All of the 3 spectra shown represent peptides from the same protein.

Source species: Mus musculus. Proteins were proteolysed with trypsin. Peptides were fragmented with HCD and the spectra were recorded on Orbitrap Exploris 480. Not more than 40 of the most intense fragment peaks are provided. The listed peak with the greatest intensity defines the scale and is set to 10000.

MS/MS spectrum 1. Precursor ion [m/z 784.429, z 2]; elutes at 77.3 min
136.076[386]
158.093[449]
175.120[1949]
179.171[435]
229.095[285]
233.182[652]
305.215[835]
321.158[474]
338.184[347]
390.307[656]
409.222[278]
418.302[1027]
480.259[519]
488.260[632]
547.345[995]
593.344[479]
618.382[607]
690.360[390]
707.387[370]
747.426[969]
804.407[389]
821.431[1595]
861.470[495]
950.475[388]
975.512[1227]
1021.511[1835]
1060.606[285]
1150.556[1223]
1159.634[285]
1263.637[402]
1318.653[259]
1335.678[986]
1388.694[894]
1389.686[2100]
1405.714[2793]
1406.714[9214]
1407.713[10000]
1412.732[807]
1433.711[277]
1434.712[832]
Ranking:
1. [TMTpro]-LEAENNLAAYR	99%
Labelled peaks:
136.076[386] imm(Y)
158.093[449] y1-NH3
175.120[1949] y1
179.171[435] n/a
229.095[285] n/a
233.182[652] n/a
305.215[835] tag ion
321.158[474] y2-NH3
338.184[347] y2
390.307[656] a1
409.222[278] y3
418.302[1027] b1
480.259[519] y4
488.260[632] n/a
547.345[995] b2
593.344[479] y5
618.382[607] b3
690.360[390] y6-NH3
707.387[370] y6
747.426[969] b4
804.407[389] y7-NH3
821.431[1595] y7
861.470[495] b5
950.475[388] y8
975.512[1227] b6
1021.511[1835] y9
1060.606[285] n/a
1150.556[1223] y10
1159.634[285] b8
1263.637[402] n/a
1318.653[259] n/a
1335.678[986] n/a
1388.694[894] n/a
1389.686[2100] n/a
1405.714[2793] n/a
1406.714[9214] n/a
1407.713[10000] n/a
1412.732[807] n/a
1433.711[277] n/a
1434.712[832] n/a

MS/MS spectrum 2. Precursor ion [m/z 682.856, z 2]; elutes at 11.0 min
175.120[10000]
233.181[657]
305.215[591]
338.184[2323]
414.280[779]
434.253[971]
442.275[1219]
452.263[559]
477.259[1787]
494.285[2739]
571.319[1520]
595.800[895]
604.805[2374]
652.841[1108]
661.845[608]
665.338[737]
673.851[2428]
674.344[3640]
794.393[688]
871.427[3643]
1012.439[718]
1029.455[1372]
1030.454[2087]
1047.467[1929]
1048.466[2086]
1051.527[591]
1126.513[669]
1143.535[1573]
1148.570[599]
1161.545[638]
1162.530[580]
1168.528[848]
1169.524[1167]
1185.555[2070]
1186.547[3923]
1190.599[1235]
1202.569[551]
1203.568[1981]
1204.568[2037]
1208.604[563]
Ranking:
1. [TMTpro]-HEANDYRR	90%
Labelled peaks:
175.120[10000] y1
233.181[657] n/a
305.215[591] tag ion
338.184[2323] n/a
414.280[779] a1
434.253[971] n/a
442.275[1219] b1
452.263[559] n/a
477.259[1787] y3-NH3
494.285[2739] y3
571.319[1520] b2
595.800[895] b7++
604.805[2374] n/a
652.841[1108] n/a
661.845[608] n/a
665.338[737] n/a
673.851[2428] parent-H2O++
674.344[3640] parent-NH3++
794.393[688] y6
871.427[3643] b5
1012.439[718] n/a
1029.455[1372] n/a
1030.454[2087] n/a
1047.467[1929] n/a
1048.466[2086] n/a
1051.527[591] n/a
1126.513[669] n/a
1143.535[1573] n/a
1148.570[599] n/a
1161.545[638] n/a
1162.530[580] n/a
1168.528[848] n/a
1169.524[1167] n/a
1185.555[2070] n/a
1186.547[3923] n/a
1190.599[1235] b7
1202.569[551] n/a
1203.568[1981] n/a
1204.568[2037] n/a
1208.604[563] n/a

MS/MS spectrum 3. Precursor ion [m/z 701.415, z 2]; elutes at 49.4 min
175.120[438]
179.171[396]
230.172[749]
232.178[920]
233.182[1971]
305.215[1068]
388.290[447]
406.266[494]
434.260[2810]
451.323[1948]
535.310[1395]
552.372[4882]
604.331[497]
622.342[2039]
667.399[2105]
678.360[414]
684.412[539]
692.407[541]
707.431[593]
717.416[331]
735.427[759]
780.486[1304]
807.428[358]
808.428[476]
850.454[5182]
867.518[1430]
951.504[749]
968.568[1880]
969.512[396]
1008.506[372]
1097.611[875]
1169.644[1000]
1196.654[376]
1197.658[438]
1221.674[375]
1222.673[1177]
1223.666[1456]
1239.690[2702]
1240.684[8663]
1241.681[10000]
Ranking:
1. [TMTpro]-ETSLDTK[TMTpro]	99%
Labelled peaks:
175.120[438] n/a
179.171[396] n/a
230.172[749] n/a
232.178[920] n/a
233.182[1971] n/a
305.215[1068] tag ion
388.290[447] n/a
406.266[494] a1
434.260[2810] b1
451.323[1948] y1
535.310[1395] b2
552.372[4882] y2
604.331[497] b3-H2O
622.342[2039] b3
667.399[2105] y3
678.360[414] n/a
684.412[539] n/a
692.407[541] parent-H2O++
707.431[593] a4
717.416[331] b4-H2O
735.427[759] b4
780.486[1304] y4
807.428[358] n/a
808.428[476] n/a
850.454[5182] b5
867.518[1430] y5
951.504[749] b6
968.568[1880] y6
969.512[396] n/a
1008.506[372] n/a
1097.611[875] n/a
1169.644[1000] n/a
1196.654[376] n/a
1197.658[438] n/a
1221.674[375] n/a
1222.673[1177] n/a
1223.666[1456] n/a
1239.690[2702] n/a
1240.684[8663] n/a
1241.681[10000] n/a

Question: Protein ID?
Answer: Glial fibrillary acidic protein (Gfap, P03995).

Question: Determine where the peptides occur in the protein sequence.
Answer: LEAENNLAAYR (160-170), HEANDYRR (277-284), ETSLDTK (388-394).

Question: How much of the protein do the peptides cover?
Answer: Covered residues: 26/430 (6%).